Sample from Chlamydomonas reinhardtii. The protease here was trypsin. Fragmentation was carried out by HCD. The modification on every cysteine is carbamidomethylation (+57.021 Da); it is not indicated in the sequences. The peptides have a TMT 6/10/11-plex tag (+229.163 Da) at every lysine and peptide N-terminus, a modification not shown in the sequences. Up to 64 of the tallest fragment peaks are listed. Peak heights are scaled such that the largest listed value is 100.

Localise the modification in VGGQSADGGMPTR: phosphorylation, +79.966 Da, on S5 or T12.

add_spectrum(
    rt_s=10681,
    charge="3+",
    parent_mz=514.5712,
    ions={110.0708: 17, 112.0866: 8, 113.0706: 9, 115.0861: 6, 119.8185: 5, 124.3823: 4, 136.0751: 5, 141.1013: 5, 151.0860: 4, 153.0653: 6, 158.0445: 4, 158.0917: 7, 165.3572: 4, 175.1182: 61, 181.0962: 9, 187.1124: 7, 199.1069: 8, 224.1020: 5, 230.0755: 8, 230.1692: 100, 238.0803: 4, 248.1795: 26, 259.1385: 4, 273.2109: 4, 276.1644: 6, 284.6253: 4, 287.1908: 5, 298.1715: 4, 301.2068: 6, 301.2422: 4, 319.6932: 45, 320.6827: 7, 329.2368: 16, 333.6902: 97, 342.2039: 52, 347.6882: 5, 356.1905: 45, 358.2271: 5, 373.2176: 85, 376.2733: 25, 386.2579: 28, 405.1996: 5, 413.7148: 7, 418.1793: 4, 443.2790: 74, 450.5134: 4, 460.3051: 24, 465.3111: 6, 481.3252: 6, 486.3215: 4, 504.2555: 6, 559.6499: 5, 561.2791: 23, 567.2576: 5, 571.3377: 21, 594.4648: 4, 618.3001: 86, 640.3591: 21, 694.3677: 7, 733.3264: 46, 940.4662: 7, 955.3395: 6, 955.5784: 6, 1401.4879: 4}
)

What is seen for y3 at 373.2176, y6 at 618.3001 and y7 at 733.3264 fits S5 and does not fit T12. S5 is the site: VGGQS[Phospho]ADGGMPTR.

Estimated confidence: very strong, 99%
Ions assigned:
ion	m/z
immonium R-NH3	112.09
y1-NH3	158.09
y1	175.12
int. PT-H2O	181.10
y3 2+	187.11
int. PT	199.11
int. DGG	230.08
whole tag	230.17
y2-NH3	259.14
y2	276.16
a1	301.24
b1	329.24
y3-NH3	356.19
y3	373.22
b2	386.26
b3	443.28
y4	504.26
y5	561.28
b4	571.34
y6	618.30
b5-H3PO4	640.36
y7	733.33
b9-H3PO4	940.47